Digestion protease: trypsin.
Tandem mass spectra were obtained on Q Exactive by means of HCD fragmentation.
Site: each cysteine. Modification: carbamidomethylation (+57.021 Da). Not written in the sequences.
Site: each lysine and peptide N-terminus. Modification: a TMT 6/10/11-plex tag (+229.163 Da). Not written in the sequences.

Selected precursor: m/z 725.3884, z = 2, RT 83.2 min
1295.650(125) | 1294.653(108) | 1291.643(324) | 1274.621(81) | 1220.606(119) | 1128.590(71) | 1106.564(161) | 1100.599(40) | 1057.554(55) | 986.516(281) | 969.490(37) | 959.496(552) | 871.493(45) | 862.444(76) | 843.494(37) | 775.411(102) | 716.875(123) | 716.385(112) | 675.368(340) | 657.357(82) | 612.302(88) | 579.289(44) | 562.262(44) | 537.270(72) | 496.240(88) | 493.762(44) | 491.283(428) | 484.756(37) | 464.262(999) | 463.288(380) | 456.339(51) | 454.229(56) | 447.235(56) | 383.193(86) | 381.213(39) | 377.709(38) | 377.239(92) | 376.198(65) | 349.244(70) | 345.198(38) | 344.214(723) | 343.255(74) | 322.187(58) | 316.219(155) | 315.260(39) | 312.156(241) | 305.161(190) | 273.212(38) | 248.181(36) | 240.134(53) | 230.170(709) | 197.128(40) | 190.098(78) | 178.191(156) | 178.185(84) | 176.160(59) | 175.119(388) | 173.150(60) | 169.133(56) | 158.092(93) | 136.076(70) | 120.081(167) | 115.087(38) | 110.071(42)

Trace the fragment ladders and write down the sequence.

Converting the precursor at m/z 725.3884 (2+) to neutral mass gives 1448.762 Da.

y series, read from the C-terminus, starting from water plus a proton (19.018):
y1 175.119: +156.101 = R
y2 322.187: +147.068 = F
y4 464.262: +142.075 = tentatively A + A
y5 579.289: +115.027 = D
y7 775.411: +196.122 = a gap that fits P + V (order open)
y8 862.444: +87.033 = S
y9 959.496: +97.052 = P
y10 1106.564: +147.068 = F
Subtracting the last y ion from MH+: 343.21 = N with the terminal +229.16

b ladder, read from the N-terminal end, beginning with a proton (1.007):
b1 344.214: +343.207 = N with the terminal +229.16
b2 491.283: +147.069 = F
b4 675.368: +184.085 = a gap that fits P + S (order open)
b6 871.493: +196.125 = a gap that fits P + V (order open)
b7 986.516: +115.023 = D
b8 1057.554: +71.038 = A
b9 1128.590: +71.036 = A
Remainder from the last b ion to MH+ minus water: 303.17 = a gap that fits F + R (order open)

So far the sequence reads NFPS(196.125 Da)DAAFR, with masses in place of the unread parts.

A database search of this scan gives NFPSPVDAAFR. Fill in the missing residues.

The gap of 196.125 is PV, calculated 196.121.
The peptide's calculated mass is 1448.762 Da.

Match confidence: very high
Fragment annotation: 120.08 (imm F) | 158.09 (y(1)-NH3) | 169.13 (internal PV-CO) | 175.12 (y(1)) | 197.13 (internal PV) | 230.17 (whole tag) | 305.16 (y(2)-NH3) | 312.16 (internal PVD) | 316.22 (a(1)) | 322.19 (y(2)) | 344.21 (b(1)) | 376.20 (y(3)-NH3) | 381.21 (internal PSPV) | 383.19 (internal PVDA) | 447.24 (y(4)-NH3) | 454.23 (internal PVDAA) | 463.29 (a(2)) | 464.26 (y(4)) | 491.28 (b(2)) | 496.24 (internal PSPVD) | 562.26 (y(5)-NH3) | 579.29 (y(5)) | 657.36 (b(4)-H2O) | 675.37 (b(4)) | 716.39 (prec-H2O 2+) | 716.88 (prec-NH3 2+) | 775.41 (y(7)) | 843.49 (a(6)) | 862.44 (y(8)) | 871.49 (b(6)) | 959.50 (y(9)) | 969.49 (b(7)-NH3) | 986.52 (b(7)) | 1057.55 (b(8)) | 1100.60 (a(9)) | 1106.56 (y(10)) | 1128.59 (b(9))